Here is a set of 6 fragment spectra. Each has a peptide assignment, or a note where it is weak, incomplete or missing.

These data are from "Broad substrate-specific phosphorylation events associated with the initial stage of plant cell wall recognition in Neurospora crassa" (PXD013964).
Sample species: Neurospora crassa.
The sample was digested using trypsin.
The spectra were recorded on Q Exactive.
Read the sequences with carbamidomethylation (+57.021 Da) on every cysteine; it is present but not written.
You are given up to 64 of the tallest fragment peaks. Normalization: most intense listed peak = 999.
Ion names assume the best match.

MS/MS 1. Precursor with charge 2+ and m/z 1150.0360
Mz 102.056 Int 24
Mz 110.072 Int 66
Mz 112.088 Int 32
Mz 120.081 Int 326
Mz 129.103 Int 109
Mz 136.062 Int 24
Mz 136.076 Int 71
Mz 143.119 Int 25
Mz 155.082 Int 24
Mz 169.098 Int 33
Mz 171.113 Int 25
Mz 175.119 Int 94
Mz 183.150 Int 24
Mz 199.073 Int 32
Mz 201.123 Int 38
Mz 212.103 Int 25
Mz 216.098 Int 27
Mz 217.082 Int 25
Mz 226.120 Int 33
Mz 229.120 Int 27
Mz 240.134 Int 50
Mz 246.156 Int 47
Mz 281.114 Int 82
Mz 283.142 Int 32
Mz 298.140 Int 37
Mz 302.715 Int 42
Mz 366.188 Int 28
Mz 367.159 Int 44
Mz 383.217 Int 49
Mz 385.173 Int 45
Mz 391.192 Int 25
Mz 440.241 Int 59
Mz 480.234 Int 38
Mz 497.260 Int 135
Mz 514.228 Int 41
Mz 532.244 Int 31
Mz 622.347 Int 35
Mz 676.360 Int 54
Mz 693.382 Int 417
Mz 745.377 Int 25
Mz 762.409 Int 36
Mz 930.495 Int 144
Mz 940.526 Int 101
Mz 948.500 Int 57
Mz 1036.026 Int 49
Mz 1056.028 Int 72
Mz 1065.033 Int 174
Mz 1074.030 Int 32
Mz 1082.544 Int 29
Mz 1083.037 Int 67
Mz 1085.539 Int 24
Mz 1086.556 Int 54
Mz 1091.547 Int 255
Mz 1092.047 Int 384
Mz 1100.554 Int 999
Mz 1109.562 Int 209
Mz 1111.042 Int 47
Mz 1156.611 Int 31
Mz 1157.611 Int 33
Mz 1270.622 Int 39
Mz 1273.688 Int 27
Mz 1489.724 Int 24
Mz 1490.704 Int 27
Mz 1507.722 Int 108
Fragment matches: 246.156 -> y2, 383.217 -> y3, 440.241 -> y4, 497.260 -> y5, 693.382 -> y7, 217.082 -> b2, 1270.622 -> b11, 366.188 -> y3-NH3, 480.234 -> y5-NH3, 676.360 -> y7-NH3, 762.409 -> y8-H3PO4, 930.495 -> y10-H3PO4, 1036.026 -> y20-H3PO4++, 199.073 -> b2-H2O, 298.140 -> b3-H2O, 385.173 -> b4-H2O, 532.244 -> b5-H2O, 1507.722 -> b14-H3PO4, 1056.028 -> b20-H3PO4++, 102.056 -> a1, 1100.554 -> parent-H3PO4++, 169.098 -> int(PA), 201.123 -> int(TV), 216.098 -> int(NT), 110.072 -> Imm-H, 112.088 -> Imm-R-NH3, 120.081 -> Imm-F, 136.076 -> Imm-Y
Interpretation: ESVSFYNTVSRPAS(ph)PVGGHRA via the M+1 peak
Est. probability: 90%
Lower-ranked matches: none close
Elemental formula: C96H149N30O34P

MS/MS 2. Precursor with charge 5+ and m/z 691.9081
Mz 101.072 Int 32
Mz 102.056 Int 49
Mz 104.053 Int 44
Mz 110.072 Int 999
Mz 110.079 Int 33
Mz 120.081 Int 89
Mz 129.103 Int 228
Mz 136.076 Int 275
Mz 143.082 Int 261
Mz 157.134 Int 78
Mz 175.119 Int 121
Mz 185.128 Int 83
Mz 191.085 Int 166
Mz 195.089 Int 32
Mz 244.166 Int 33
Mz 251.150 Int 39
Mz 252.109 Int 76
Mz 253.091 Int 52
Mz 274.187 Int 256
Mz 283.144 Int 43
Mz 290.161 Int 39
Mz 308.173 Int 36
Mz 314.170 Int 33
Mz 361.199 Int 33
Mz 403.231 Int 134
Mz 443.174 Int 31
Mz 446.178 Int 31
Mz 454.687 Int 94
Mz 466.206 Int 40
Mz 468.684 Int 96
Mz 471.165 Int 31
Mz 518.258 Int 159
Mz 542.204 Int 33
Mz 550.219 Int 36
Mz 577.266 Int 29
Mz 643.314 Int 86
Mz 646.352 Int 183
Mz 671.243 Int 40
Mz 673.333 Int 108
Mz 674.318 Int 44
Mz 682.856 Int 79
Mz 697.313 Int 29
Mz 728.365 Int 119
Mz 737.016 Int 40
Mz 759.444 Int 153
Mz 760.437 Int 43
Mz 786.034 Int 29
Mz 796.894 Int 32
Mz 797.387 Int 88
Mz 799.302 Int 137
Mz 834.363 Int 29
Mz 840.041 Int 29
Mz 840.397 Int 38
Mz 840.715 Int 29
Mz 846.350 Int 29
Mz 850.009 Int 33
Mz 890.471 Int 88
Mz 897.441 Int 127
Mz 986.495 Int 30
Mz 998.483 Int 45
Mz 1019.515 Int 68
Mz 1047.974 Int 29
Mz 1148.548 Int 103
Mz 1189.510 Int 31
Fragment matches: 175.119 -> y1, 274.187 -> y2, 403.231 -> y3, 518.258 -> y4, 646.352 -> y5, 759.444 -> y6, 890.471 -> y7, 1019.515 -> y8, 1148.548 -> y9, 643.314 -> y10++, 728.365 -> y12++, 796.894 -> y13++, 471.165 -> b4, 542.204 -> b5, 671.243 -> b6, 799.302 -> b7, 468.684 -> b8++, 550.219 -> b9++, 191.085 -> a2, 195.089 -> int(HG), 251.150 -> int(IH), 252.109 -> int(NH), 253.091 -> int(DH), 308.173 -> int(HGI), 466.206 -> int(HAEQ), 101.072 -> Imm-Q, 102.056 -> Imm-E, 104.053 -> Imm-M, 110.072 -> Imm-H, 120.081 -> Imm-F, 136.076 -> Imm-Y
Interpretation: SMDHAEQHYFNSYNHHGIHEEMLKDEVR via the M+2 peak
Est. probability: 55%
Lower-ranked matches: SMDHAEQHYFNSYN(deam)HHGIHEEMLKDEVR via the M+1 peak, 35%; SMDHAEQHYFN(deam)SYNHHGIHEEMLKDEVR via the M+1 peak, 10%

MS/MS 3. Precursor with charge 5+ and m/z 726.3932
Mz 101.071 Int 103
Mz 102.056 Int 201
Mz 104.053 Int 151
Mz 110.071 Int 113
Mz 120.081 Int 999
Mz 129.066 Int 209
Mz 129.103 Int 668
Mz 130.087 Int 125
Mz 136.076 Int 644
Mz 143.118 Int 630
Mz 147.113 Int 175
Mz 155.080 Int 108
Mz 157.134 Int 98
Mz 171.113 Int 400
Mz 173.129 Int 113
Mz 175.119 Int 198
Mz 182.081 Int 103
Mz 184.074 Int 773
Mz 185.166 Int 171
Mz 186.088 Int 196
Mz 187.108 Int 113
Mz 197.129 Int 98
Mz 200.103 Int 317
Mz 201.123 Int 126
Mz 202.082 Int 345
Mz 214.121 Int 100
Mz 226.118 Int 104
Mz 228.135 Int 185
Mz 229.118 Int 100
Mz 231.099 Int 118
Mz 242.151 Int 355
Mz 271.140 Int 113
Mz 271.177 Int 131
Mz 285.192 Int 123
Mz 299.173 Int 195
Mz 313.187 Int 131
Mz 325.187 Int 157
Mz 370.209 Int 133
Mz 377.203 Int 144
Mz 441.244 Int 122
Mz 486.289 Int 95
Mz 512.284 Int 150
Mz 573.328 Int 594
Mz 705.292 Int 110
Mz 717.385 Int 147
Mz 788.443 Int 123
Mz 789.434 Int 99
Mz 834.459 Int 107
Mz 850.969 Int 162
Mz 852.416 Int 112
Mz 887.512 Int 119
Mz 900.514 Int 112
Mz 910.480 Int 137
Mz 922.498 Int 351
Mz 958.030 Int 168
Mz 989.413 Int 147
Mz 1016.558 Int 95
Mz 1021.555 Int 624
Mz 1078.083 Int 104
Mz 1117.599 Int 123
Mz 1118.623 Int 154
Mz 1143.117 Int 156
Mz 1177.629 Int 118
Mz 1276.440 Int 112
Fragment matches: 147.113 -> y1, 377.203 -> y3, 573.328 -> y5, 788.443 -> y7, 887.512 -> y8, 1016.558 -> y9, 1117.599 -> y10, 850.969 -> y16++, 1021.555 -> y21++, 1078.083 -> y22++, 1177.629 -> y25++, 1118.623 -> y36+++, 202.082 -> b2, 705.292 -> b7, 129.103 -> y1-H2O, 130.087 -> y1-NH3, 184.074 -> b2-H2O, 186.088 -> int(GAG), 200.103 -> int(AGA), 228.135 -> int(AVG), 242.151 -> int(AGI), 271.140 -> int(GAAA), 313.187 -> int(SKP), 102.056 -> Imm-E, 104.053 -> Imm-M
Interpretation: SNATEMAVGAGIAVAGALGAAAAAVADKVTEVSKPVTEK via the M+2 peak
Est. probability: 90%
Lower-ranked matches: none close
Elemental formula: C155H265N43O54S

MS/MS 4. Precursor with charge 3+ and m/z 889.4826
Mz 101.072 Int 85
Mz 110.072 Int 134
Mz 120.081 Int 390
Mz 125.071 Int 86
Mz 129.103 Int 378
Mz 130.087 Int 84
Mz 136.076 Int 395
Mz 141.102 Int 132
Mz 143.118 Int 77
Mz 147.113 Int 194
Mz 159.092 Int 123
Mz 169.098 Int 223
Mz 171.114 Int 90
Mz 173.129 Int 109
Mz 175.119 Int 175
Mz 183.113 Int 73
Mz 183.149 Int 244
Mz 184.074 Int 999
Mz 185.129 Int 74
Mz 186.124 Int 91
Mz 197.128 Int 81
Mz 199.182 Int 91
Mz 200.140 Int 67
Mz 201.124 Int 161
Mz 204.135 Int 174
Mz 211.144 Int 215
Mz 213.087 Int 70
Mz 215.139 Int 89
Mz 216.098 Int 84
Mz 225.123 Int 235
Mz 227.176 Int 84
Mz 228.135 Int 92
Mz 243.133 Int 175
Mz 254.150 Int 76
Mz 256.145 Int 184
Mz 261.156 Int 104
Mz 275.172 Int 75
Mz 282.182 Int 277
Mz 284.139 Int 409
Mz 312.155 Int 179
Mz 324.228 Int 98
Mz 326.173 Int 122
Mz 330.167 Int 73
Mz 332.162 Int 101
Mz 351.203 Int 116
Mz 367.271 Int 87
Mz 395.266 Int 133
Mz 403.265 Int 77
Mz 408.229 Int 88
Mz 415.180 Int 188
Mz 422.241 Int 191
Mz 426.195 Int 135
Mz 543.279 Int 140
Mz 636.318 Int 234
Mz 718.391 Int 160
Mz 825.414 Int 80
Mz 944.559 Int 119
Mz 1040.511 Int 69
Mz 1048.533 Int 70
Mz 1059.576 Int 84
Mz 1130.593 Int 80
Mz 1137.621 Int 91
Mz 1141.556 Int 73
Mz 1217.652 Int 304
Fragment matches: 147.113 -> y1, 204.135 -> y2, 351.203 -> y3, 422.241 -> y4, 261.156 -> y5++, 201.124 -> b2, 129.103 -> y1-H2O, 130.087 -> y1-NH3, 186.124 -> y2-H2O, 183.113 -> b2-H2O, 282.182 -> b3-H2O, 173.129 -> a2, 312.155 -> int(LSE-H2O), 330.167 -> int(LSE), 332.162 -> int(PAY), 101.072 -> Imm-Q, 120.081 -> Imm-F, 136.076 -> Imm-Y
Interpretation: ISVTNIPAYLSEEQIMELLVAFGK via the M+1 peak
Est. probability: 75%
Lower-ranked matches: ISVTN(deam)IPAYLSEEQIMELLVAFGK, 5%; anything else, 20%

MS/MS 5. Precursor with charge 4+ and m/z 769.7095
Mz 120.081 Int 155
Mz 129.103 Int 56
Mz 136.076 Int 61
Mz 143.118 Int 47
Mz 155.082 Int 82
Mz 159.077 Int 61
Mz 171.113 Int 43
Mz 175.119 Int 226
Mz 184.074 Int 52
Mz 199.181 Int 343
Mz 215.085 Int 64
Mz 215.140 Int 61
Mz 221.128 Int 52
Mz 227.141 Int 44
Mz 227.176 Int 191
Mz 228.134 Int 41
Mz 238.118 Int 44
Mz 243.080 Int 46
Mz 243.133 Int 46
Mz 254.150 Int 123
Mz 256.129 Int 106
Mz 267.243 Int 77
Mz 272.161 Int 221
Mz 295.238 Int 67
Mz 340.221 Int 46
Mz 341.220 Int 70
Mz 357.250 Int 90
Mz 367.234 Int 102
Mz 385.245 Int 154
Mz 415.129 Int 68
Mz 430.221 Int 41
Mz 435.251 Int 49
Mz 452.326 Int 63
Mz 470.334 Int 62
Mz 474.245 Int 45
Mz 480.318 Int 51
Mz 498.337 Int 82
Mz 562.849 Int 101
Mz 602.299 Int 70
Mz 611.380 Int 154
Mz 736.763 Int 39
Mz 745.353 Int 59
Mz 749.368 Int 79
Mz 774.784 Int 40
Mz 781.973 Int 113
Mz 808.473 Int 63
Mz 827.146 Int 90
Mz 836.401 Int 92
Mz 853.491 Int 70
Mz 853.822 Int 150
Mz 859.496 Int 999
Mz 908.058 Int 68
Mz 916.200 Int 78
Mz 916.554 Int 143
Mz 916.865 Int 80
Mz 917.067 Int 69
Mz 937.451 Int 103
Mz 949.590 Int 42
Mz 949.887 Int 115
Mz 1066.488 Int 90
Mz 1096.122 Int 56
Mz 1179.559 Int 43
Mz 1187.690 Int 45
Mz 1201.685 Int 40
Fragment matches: 175.119 -> y1, 562.849 -> y10++, 781.973 -> y14++, 611.380 -> y16+++, 736.763 -> y19+++, 827.146 -> y22+++, 916.200 -> y25+++, 949.887 -> y26+++, 227.176 -> b2, 385.245 -> b4, 498.337 -> b5, 859.496 -> b24+++, 908.058 -> y16-NH3++, 1096.122 -> y19-NH3++, 367.234 -> b4-H2O, 480.318 -> b5-H2O, 1201.685 -> b23-H2O++, 199.181 -> a2, 357.250 -> a4, 470.334 -> a5, 143.118 -> int(GL-CO), 155.082 -> int(PG), 159.077 -> int(TG), 171.113 -> int(GL), 215.140 -> int(LT), 238.118 -> int(PGT-H2O), 243.133 -> int(LE), 254.150 -> int(LTG-H2O), 256.129 -> int(PGT), 272.161 -> int(LTG), 120.081 -> Imm-F
Interpretation: LLTGLPGTLFNDLRPVLEVTNGVRPLLR via the M+2 peak
Est. probability: 85%
Lower-ranked matches: anything else, 15%
Elemental formula: C140H237N39O38

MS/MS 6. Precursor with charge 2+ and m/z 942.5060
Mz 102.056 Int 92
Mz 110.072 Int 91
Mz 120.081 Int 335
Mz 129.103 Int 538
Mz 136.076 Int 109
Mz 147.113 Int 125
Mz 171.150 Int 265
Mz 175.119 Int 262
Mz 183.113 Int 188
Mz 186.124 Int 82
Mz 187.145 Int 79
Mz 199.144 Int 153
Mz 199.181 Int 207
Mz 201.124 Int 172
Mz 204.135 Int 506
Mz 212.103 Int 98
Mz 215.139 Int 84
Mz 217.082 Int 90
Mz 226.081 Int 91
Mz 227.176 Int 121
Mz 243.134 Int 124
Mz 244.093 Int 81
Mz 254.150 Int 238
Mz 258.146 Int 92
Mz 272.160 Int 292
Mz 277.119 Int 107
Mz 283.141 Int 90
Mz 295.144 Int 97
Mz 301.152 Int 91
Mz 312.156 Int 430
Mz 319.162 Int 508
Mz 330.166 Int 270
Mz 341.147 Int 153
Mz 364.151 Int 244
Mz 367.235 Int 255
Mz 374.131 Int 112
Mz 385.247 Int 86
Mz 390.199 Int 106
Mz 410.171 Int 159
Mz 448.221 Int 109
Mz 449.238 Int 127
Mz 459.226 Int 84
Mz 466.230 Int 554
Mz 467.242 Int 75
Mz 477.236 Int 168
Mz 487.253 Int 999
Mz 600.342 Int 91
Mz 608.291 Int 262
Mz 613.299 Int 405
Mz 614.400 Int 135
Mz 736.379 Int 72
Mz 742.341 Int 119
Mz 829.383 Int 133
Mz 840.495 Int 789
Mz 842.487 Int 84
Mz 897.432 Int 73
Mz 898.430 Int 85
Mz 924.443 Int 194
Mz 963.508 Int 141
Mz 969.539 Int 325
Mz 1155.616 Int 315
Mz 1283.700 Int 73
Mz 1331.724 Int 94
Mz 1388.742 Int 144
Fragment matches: 175.119 -> y1, 614.400 -> y6, 840.495 -> y8, 969.539 -> y9, 1155.616 -> y10, 227.176 -> b2, 199.181 -> a2, 102.056 -> Imm-E
Interpretation: LLSNGDKWEPELAAAIR via the M+1 peak
Est. probability: 50%
Lower-ranked matches: LLSN(deam)GDKWEPELAAAIR, 40%